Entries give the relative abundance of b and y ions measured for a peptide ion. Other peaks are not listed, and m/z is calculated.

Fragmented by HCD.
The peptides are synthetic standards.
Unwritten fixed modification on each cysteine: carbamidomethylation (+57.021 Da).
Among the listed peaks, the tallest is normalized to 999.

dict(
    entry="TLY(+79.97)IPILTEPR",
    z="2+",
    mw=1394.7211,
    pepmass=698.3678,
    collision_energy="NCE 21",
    m_z=[215.139, 272.172, 401.214, 413.245, 458.169, 502.262, 571.253, 591.302, 615.346, 647.844, 668.305, 728.430, 781.390, 825.483, 894.474, 938.567, 995.521, 1124.564, 1181.597],
    h=[210, 70, 60, 20, 410, 90, 699, 30, 160, 30, 20, 30, 100, 999, 50, 150, 40, 20, 330],
    ion=["b2", "y2", "y3", "y7²⁺", "b3", "y4", "b4", "y9²⁺", "y5", "y10²⁺", "b5", "y6", "b6", "y7", "b7", "y8", "b8", "b9", "y9"]
)

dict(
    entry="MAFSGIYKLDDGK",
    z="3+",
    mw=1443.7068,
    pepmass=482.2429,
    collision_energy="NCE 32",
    m_z=[147.113, 203.085, 204.134, 319.161, 338.187, 350.153, 419.719, 434.188, 437.185, 449.728, 476.261, 494.207, 504.772, 547.272, 548.288, 621.297, 621.822, 657.340, 675.367, 838.430, 951.515, 1008.536, 1095.568],
    h=[180, 509, 999, 390, 40, 40, 140, 220, 20, 10, 140, 10, 300, 559, 999, 20, 699, 599, 420, 849, 100, 330, 470],
    ion=["y1", "b2", "y2", "y3", "y6²⁺", "b3", "y7²⁺", "y4", "b4", "b8²⁺", "y8²⁺", "b5", "y9²⁺", "y5", "y10²⁺", "b11²⁺", "y11²⁺", "y12²⁺", "y6", "y7", "y8", "y9", "y10"]
)

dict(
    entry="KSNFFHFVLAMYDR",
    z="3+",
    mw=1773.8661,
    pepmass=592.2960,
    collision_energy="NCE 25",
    m_z=[175.119, 381.190, 453.209, 454.724, 504.259, 560.801, 576.287, 584.250, 596.319, 624.314, 649.821, 655.287, 661.839, 761.373, 768.371, 780.377, 800.884, 823.893, 867.439, 908.441, 1014.508],
    h=[111, 555, 185, 814, 777, 407, 111, 407, 296, 111, 74, 777, 74, 370, 999, 111, 37, 518, 444, 74, 185],
    ion=["y1", "b6²⁺", "y3", "b7²⁺", "b8²⁺", "b9²⁺", "y9²⁺", "y4", "b10²⁺", "b5", "y10²⁺", "y5", "b11²⁺", "b6", "y6", "y12²⁺", "b13²⁺", "y13²⁺", "y7", "b7", "y8"]
)

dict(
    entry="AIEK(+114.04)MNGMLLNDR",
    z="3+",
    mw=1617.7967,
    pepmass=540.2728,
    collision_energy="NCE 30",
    m_z=[175.119, 185.128, 259.140, 290.146, 314.171, 315.682, 404.189, 517.273, 556.309, 630.357, 653.324, 687.349, 717.845, 761.397, 801.392, 818.419, 858.414, 932.462, 989.454, 1063.502, 1102.538],
    h=[170, 290, 30, 70, 30, 70, 519, 999, 40, 969, 90, 30, 70, 120, 30, 250, 90, 250, 80, 200, 20],
    ion=["y1", "b2", "y4²⁺", "y2", "b3", "y5²⁺", "y3", "y4", "b4", "y5", "y10²⁺", "b5", "y11²⁺", "y6", "b6", "y7", "b7", "y8", "b8", "y9", "b9"]
)

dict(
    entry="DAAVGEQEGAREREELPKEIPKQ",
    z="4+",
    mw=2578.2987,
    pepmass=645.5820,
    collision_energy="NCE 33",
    m_z=[147.076, 187.071, 258.108, 275.171, 357.177, 372.224, 485.308, 614.351, 679.696, 722.710, 736.701, 741.717, 774.740, 798.419, 870.911, 983.485, 1048.006],
    h=[90, 999, 699, 70, 40, 440, 30, 10, 30, 30, 160, 490, 240, 190, 70, 20, 10],
    ion=["y1", "b2", "b3", "y2", "b4", "y3", "y4", "y5", "y17³⁺", "y18³⁺", "b20³⁺", "y19³⁺", "y20³⁺", "y21³⁺", "b16²⁺", "b18²⁺", "b19²⁺"]
)

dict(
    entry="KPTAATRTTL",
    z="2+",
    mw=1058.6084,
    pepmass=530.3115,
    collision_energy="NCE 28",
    m_z=[132.102, 226.155, 327.203, 363.716, 398.240, 414.240, 417.738, 464.764, 466.264, 469.277, 490.298, 591.346, 662.383, 733.420, 834.468, 931.521],
    h=[10, 350, 20, 10, 40, 20, 10, 90, 789, 30, 20, 90, 190, 300, 589, 999],
    ion=["y1", "b2", "b3", "b7²⁺", "b4", "b8²⁺", "y8²⁺", "b9²⁺", "y9²⁺", "b5", "y4", "y5", "y6", "y7", "y8", "y9"]
)

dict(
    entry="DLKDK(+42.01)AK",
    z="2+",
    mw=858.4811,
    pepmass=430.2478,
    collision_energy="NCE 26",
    m_z=[147.113, 218.150, 229.118, 316.192, 372.734, 388.255, 472.240, 503.282, 631.377, 642.346, 713.383],
    h=[260, 120, 110, 400, 999, 150, 70, 480, 619, 40, 180],
    ion=["y1", "y2", "b2", "y5²⁺", "y6²⁺", "y3", "b4", "y4", "y5", "b5", "b6"]
)

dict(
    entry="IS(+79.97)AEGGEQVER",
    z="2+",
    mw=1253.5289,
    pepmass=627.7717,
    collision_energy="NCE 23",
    m_z=[175.119, 281.090, 304.162, 352.127, 403.230, 452.212, 481.169, 487.731, 531.289, 717.353, 774.374, 903.417, 974.454, 1141.452],
    h=[200, 220, 130, 240, 130, 60, 170, 270, 90, 240, 999, 679, 519, 100],
    ion=["y1", "b2", "y2", "b3", "y3", "y8²⁺", "b4", "y9²⁺", "y4", "y6", "y7", "y8", "y9", "y10"]
)

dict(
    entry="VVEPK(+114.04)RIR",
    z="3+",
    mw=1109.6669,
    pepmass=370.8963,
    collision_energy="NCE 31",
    m_z=[175.119, 199.144, 288.203, 343.725, 392.251, 456.772, 506.307, 783.495],
    h=[130, 80, 40, 10, 999, 639, 959, 80],
    ion=["y1", "b2", "y2", "y4²⁺", "y5²⁺", "y6²⁺", "y7²⁺", "y5"]
)